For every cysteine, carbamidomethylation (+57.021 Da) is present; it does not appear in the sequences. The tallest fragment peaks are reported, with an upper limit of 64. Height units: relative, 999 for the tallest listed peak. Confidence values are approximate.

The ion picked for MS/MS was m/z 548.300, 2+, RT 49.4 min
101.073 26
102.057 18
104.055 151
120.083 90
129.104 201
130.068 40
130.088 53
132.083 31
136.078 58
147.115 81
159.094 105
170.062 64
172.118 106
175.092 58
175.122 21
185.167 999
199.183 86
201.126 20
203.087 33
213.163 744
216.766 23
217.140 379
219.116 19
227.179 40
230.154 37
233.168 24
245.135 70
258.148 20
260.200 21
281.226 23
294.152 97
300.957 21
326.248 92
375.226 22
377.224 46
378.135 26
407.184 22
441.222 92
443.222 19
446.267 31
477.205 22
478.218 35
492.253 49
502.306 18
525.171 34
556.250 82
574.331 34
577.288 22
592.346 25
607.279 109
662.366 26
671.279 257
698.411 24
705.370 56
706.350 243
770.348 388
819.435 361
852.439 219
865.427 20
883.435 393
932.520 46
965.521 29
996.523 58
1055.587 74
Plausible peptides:
- VLIVDDFM[Oxidation]K (almost certain, 99%)
Mods: oxidation on M8
Molecular formula: C50H82N10O15S
Bond coverage: 8 of 8
Neutral mass: 1094.585 Da
Residues whose order the peaks leave open: none
Ions assigned: 147.115 (y1), 294.152 (y2), 441.222 (y3), 556.250 (y4), 671.279 (y5), 770.348 (y6), 883.435 (y7), 996.523 (y8), 213.163 (b2), 326.248 (b3), 129.104 (y1-H2O), 130.088 (y1-NH3), 230.154 (y2-CH4SO), 377.224 (y3-CH4SO), 492.253 (y4-CH4SO), 607.279 (y5-CH4SO), 706.350 (y6-CH4SO), 819.435 (y7-CH4SO), 865.427 (y7-H2O), 932.520 (y8-CH4SO), 185.167 (a2), 199.183 (int. LI-CO), 227.179 (int. LI), 378.135 (int. DDF), 443.222 (int. IVDD), 477.205 (int. VDDF), 525.171 (int. DDFM[Oxidation]), 104.055 (imm. M), 120.083 (imm. F)
Likely also present: MIFMQAVEK, 2+, precursor 548.79. Ions: 245.135 (b2), 375.226 (y3), 446.267 (y4), 574.331 (y5), 705.370 (y6), 852.439 (y7), 965.521 (y8)

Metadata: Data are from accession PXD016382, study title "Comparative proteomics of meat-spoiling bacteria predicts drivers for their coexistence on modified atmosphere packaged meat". Sample conditions: material: bacterial cells; medium: meat simulation medium; time: exponential growth phase. For digestion, trypsin was used. Measured on Q Exactive HF-X (HCD).